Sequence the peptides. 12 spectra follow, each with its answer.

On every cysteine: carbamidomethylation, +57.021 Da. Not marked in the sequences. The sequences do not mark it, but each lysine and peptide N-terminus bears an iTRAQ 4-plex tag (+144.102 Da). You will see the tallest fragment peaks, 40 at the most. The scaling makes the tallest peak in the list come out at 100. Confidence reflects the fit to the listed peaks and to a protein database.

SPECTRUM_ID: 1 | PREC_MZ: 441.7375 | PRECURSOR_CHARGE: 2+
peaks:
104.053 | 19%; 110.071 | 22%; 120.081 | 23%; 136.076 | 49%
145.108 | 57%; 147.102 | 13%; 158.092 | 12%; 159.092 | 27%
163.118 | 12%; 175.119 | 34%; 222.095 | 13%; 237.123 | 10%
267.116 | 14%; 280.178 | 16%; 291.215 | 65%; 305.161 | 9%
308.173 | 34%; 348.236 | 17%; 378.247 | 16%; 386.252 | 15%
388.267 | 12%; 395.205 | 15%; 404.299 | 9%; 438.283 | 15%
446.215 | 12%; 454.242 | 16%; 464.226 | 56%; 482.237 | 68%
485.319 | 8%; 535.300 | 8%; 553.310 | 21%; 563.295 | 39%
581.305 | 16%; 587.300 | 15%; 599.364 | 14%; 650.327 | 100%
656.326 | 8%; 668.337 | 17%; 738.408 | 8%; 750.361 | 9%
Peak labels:
ion	m/z
b1+	308.173
b2+	395.205
b3+	482.237
b4+	581.305
b5+	668.337
b3-H2O+	464.226
b4-H2O+	563.295
b5-H2O+	650.327
a1+	280.178
a3+	454.242
a4+	553.310
imm Y	136.076
tag ion	145.108
Peptide call: YSSVSVP
Confidence: 0.95
Lower-ranked matches: none
Modifications: only the fixed ones
Precursor mass error: -1.3 ppm
Explained intensity: 53%
Backbone bonds with an ion: 5 of 6

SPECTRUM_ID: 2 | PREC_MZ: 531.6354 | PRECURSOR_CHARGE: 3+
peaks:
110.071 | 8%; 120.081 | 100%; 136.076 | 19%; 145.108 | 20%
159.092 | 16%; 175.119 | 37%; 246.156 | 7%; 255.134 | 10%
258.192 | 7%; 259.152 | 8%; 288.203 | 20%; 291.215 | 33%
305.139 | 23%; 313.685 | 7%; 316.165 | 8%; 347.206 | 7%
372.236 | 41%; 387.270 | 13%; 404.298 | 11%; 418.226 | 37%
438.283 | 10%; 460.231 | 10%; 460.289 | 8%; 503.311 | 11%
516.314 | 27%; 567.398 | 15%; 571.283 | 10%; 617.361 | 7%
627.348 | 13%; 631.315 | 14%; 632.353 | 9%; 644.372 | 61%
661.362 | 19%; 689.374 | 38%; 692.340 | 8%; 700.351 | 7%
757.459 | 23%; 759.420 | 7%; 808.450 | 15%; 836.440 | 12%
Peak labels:
ion	m/z
y1+	175.119
y3+	387.270
y4+	516.314
y5+	644.372
y6+	757.459
b1+	259.152
b2+	372.236
b4+	632.353
b5+	689.374
b6+	836.440
y5-NH3+	627.348
y5-H2O++	313.685
a6+	808.450
imm F	120.081
imm Y	136.076
tag ion	145.108
Peptide call: NLPYGFIQELVR
Confidence: 0.99
Lower-ranked matches: none
Modifications: only the fixed ones
Precursor mass error: -0.0 ppm
Explained intensity: 58%
Backbone bonds with an ion: 9 of 11

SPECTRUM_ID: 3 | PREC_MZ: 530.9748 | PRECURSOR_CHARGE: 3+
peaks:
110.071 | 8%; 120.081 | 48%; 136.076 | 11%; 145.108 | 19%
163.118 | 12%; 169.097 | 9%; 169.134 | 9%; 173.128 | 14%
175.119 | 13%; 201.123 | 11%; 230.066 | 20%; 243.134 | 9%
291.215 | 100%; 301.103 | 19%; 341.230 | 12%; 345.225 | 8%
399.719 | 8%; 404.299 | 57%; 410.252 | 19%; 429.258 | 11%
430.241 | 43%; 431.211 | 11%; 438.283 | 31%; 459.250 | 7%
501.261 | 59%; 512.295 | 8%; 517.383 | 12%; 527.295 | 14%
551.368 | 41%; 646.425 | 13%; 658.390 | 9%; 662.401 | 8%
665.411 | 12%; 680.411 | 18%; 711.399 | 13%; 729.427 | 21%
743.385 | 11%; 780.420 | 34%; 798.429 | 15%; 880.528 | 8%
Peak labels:
ion	m/z
y1+	291.215
y2+	404.299
y3+	551.368
y4+	680.411
y6+	880.528
b2+	341.230
b3+	501.261
b5+	711.399
b6+	798.429
y4-H2O+	662.401
b6-H2O+	780.420
int. LS-CO	173.128
int. LS	201.123
int. LE	243.134
imm F	120.081
tag ion	145.108
Peptide call: PVCPLSLEFLK
Confidence: 0.99
Lower-ranked matches: none
Modifications: only the fixed ones
Precursor mass error: -4.3 ppm
Explained intensity: 58%
Backbone bonds with an ion: 8 of 10

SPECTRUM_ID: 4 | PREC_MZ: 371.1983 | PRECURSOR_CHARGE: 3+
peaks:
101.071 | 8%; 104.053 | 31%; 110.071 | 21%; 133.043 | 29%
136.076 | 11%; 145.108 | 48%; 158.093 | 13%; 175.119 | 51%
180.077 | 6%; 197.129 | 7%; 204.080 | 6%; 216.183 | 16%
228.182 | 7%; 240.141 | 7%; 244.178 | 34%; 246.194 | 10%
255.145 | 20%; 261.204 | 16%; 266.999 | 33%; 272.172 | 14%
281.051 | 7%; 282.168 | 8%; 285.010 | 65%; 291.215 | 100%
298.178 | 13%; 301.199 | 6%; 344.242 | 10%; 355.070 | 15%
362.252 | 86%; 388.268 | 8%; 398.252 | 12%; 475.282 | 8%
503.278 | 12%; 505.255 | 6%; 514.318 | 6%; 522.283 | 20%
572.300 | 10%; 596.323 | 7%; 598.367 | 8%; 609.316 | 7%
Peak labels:
ion	m/z
y1+	291.215
y2+	362.252
y3+	522.283
y4+	609.316
b1+	244.178
b3+	503.278
y3-NH3+	505.255
b4-H2O+	572.300
a1+	216.183
a2+	344.242
a3+	475.282
imm Q	101.071
imm M	104.053
imm C(cam)	133.043
tag ion	145.108
Peptide call: VQMSCAK
Confidence: 0.99
Lower-ranked matches: none
Modifications: only the fixed ones
Precursor mass error: -3.5 ppm
Explained intensity: 53%
Backbone bonds with an ion: 5 of 6

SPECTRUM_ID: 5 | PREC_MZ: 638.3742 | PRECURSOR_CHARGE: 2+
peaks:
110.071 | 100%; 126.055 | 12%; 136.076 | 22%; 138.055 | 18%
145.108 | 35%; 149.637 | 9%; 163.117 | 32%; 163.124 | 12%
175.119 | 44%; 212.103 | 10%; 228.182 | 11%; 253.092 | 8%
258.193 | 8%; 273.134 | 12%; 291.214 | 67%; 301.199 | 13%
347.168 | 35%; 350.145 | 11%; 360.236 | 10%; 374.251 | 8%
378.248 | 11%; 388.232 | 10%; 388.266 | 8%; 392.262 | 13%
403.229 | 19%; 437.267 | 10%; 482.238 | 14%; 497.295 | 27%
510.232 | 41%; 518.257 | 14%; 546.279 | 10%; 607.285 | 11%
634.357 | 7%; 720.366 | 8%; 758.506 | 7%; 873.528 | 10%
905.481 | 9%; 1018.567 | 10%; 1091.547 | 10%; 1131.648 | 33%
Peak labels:
ion	m/z
y1+	175.119
y3+	403.229
y4+	518.257
y6+	905.481
y7+	1018.567
b1+	258.193
b4+	758.506
b5+	873.528
b5++	437.267
tag ion	145.108
Peptide call: LIKDDVER
Confidence: 0.90
Lower-ranked matches: none
Modifications: only the fixed ones
Precursor mass error: -7.8 ppm
Explained intensity: 22%
Backbone bonds with an ion: 5 of 7

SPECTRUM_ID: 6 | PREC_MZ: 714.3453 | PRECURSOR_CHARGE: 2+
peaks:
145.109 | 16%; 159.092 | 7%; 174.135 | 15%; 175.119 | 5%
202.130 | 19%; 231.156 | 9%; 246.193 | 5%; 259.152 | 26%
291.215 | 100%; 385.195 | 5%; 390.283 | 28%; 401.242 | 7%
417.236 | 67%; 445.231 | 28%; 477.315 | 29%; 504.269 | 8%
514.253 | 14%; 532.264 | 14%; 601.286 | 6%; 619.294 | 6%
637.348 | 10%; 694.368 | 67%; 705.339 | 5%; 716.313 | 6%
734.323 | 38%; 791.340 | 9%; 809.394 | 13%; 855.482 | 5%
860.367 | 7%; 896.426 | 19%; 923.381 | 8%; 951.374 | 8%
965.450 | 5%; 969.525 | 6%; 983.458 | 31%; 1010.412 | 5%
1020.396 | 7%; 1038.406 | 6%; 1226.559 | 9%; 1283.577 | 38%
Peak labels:
ion	m/z
y1+	291.215
y2+	390.283
y3+	477.315
y4+	637.348
y5+	694.368
y6+	809.394
y7+	896.426
y8+	983.458
y10+	1226.559
b1+	202.130
b2+	259.152
b3+	445.231
b4+	532.264
b5+	619.294
b6+	734.323
b7+	791.340
b8+	951.374
b9+	1038.406
y8-H2O+	965.450
b4-H2O+	514.253
b5-H2O+	601.286
b6-H2O+	716.313
b9-H2O+	1020.396
a1+	174.135
a2+	231.156
a3+	417.236
a4+	504.269
a8+	923.381
a9+	1010.412
p-H2O++	705.339
imm W	159.092
tag ion	145.109
Peptide call: GGWSSDGCSVK
Confidence: 0.99
Lower-ranked matches: none
Modifications: only the fixed ones
Precursor mass error: +0.4 ppm
Explained intensity: 89%
Backbone bonds with an ion: 10 of 10

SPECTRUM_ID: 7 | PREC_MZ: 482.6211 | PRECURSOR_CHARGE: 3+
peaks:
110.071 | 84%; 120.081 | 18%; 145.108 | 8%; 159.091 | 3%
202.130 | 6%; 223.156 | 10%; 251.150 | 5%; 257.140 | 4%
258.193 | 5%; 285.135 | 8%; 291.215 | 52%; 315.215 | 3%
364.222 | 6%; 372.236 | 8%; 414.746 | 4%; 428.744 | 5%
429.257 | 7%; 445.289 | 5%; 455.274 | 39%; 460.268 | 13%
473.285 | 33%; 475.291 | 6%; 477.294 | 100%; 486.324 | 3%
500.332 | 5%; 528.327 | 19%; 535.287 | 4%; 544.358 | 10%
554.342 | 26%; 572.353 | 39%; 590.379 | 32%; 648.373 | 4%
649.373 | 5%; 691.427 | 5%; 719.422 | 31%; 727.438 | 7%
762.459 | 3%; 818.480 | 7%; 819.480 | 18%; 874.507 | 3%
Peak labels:
ion	m/z
y1+	291.215
y2+	477.294
y3+	590.379
y4+	727.438
y4++	364.222
y5+	874.507
b1+	258.193
b2+	372.236
b3+	473.285
b4+	572.353
b5+	719.422
b6++	428.744
y2-NH3+	460.268
b3-H2O+	455.274
b4-H2O+	554.342
a3+	445.289
a4+	544.358
a5+	691.427
int. HI-CO	223.156
int. HI	251.150
int. FH-CO	257.140
int. FH	285.135
imm H	110.071
imm F	120.081
imm W	159.091
tag ion	145.108
Peptide call: INTVFHIWK
Confidence: 0.99
Lower-ranked matches: none
Modifications: only the fixed ones
Precursor mass error: -1.4 ppm
Explained intensity: 86%
Backbone bonds with an ion: 8 of 8

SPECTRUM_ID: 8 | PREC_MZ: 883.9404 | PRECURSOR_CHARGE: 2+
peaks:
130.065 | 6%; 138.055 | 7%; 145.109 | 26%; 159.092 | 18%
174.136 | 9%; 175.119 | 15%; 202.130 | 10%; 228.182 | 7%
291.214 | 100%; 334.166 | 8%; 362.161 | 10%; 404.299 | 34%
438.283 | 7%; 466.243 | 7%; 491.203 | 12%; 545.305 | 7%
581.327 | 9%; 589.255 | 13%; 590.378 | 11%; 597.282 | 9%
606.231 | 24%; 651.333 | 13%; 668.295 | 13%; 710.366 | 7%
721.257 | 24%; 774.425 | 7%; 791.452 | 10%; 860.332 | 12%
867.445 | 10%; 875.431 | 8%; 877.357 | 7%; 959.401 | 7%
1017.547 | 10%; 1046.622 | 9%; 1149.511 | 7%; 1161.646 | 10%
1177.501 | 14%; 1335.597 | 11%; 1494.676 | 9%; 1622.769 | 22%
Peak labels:
ion	m/z
y1+	291.214
y2+	404.299
y3+	590.378
y5+	791.452
y7+	1046.622
y8+	1161.646
y8++	581.327
b1+	202.130
b2+	362.161
b3+	491.203
b4+	606.231
b5+	721.257
b6+	877.357
b9+	1177.501
b9++	589.255
y5-NH3+	774.425
b6-NH3+	860.332
b7-NH3+	959.401
a1+	174.136
a2+	334.166
a9+	1149.511
p-NH3++	875.431
imm W	159.092
tag ion	145.109
Peptide call: GCEDDRVSNWLK
Confidence: 0.99
Lower-ranked matches: none
Modifications: only the fixed ones
Precursor mass error: +0.1 ppm
Explained intensity: 71%
Backbone bonds with an ion: 10 of 11

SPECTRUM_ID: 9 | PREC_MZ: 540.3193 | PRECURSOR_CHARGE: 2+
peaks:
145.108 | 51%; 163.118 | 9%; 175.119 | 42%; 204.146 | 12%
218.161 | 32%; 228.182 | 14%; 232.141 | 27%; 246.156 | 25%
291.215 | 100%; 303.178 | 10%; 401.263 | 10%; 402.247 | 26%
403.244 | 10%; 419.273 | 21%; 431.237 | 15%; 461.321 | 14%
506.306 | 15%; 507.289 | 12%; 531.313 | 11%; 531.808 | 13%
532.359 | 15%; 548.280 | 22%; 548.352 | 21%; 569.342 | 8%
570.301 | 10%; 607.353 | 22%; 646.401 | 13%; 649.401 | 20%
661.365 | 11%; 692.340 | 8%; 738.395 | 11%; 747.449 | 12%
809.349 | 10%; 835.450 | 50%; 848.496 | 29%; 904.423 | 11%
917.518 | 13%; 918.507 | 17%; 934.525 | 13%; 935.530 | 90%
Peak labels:
ion	m/z
y1+	291.215
y3+	461.321
y4+	548.352
y5+	649.401
y7+	848.496
b1+	232.141
b2+	303.178
b3+	431.237
a1+	204.146
a3+	403.244
p-H2O++	531.313
p-NH3++	531.808
tag ion	145.108
Peptide call: SAQTSGLK
Confidence: 0.99
Lower-ranked matches: none
Modifications: only the fixed ones
Precursor mass error: +1.3 ppm
Explained intensity: 38%
Backbone bonds with an ion: 6 of 7

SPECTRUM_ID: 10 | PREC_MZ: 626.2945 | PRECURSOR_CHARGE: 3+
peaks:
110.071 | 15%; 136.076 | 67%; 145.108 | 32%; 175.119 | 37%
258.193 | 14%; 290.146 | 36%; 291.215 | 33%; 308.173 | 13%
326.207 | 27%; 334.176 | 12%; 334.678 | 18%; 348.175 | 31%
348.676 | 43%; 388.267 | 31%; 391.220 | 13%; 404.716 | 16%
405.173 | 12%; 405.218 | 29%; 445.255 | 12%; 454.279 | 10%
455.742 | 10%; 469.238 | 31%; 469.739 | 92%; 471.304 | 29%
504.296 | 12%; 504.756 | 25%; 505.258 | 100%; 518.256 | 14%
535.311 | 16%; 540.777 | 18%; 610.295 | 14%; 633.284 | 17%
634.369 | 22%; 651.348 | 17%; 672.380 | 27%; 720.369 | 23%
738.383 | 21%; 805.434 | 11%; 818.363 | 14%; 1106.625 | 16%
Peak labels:
ion	m/z
y1+	175.119
y2+	290.146
y3+	405.173
y4+	518.256
y5+	633.284
y7+	818.363
b1+	308.173
b4+	651.348
b5+	738.383
b3-H2O+	504.296
b5-H2O+	720.369
imm Y	136.076
tag ion	145.108
Peptide call: YLTESYGTGQDIDDR
Confidence: 0.99
Lower-ranked matches: none
Modifications: only the fixed ones
Precursor mass error: +0.4 ppm
Explained intensity: 31%
Backbone bonds with an ion: 9 of 14

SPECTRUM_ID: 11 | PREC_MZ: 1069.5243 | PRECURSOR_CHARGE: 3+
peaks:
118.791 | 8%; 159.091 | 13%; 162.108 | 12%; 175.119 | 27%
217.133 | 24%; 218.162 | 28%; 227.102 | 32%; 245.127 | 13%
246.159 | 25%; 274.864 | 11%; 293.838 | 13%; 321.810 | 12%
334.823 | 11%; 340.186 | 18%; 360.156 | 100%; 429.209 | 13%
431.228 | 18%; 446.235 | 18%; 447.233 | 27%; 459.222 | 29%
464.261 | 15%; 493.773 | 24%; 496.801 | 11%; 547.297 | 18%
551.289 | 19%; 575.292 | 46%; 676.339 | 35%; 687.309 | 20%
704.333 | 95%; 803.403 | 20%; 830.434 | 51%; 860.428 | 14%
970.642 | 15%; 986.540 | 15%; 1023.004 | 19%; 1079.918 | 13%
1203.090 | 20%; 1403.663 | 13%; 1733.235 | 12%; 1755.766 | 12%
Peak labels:
ion	m/z
y1+	175.119
y4+	446.235
y8+	830.434
y9+	986.540
y9++	493.773
y10++	551.289
y15++	860.428
y18++	1023.004
b1+	246.159
b3+	447.233
b4+	575.292
b5+	704.333
b6+	803.403
y2-NH3+	245.127
y4-NH3+	429.209
y13-NH3+	1403.663
b5-NH3+	687.309
a1+	218.162
a4+	547.297
a5+	676.339
int. PE	227.102
int. PEL	340.186
int. PFD	360.156
int. VPFD	459.222
imm W	159.091
Peptide call: TSNQEVPFDVPELWFGDDRPSLSPSSR
Confidence: 0.90
Lower-ranked matches: none
Modifications: only the fixed ones
Precursor mass error: +2.3 ppm
Explained intensity: 78%
Backbone bonds with an ion: 12 of 26

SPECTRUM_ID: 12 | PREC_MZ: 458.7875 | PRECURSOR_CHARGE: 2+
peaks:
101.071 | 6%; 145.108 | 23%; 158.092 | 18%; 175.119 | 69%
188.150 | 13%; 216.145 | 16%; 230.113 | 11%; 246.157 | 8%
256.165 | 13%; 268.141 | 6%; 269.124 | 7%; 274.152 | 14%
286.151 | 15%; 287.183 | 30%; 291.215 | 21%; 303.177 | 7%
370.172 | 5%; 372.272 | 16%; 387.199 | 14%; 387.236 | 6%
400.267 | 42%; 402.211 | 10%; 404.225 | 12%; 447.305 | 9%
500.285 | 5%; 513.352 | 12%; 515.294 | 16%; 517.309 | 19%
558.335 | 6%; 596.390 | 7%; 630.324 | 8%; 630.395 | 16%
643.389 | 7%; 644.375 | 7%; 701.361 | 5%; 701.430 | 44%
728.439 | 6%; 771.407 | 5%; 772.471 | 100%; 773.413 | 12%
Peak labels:
ion	m/z
y1+	175.119
y2+	303.177
y3+	404.225
y4+	517.309
y5+	630.395
y6+	701.430
b1+	216.145
b2+	287.183
b3+	400.267
b4+	513.352
y1-NH3+	158.092
y2-NH3+	286.151
y3-NH3+	387.199
y4-NH3+	500.285
b5-H2O+	596.390
a1+	188.150
a3+	372.272
int. TQ	230.113
imm Q	101.071
tag ion	145.108
Peptide call: AAILTQR
Confidence: 0.85
Lower-ranked matches: AALITQR [0.15]
I/L variants: identical fragment masses.
Modifications: only the fixed ones
Precursor mass error: -2.1 ppm
Explained intensity: 59%
Backbone bonds with an ion: 6 of 6

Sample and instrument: Source species: Mus musculus. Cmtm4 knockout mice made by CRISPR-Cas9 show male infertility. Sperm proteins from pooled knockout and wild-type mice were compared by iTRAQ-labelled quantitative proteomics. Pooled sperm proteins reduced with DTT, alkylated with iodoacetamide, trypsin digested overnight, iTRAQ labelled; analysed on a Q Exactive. Conditions of this sample: material: sperm; itraq mix: Cmtm4 knockout and wild type. Cleaved with trypsin. Mass spectrometer used: Q Exactive.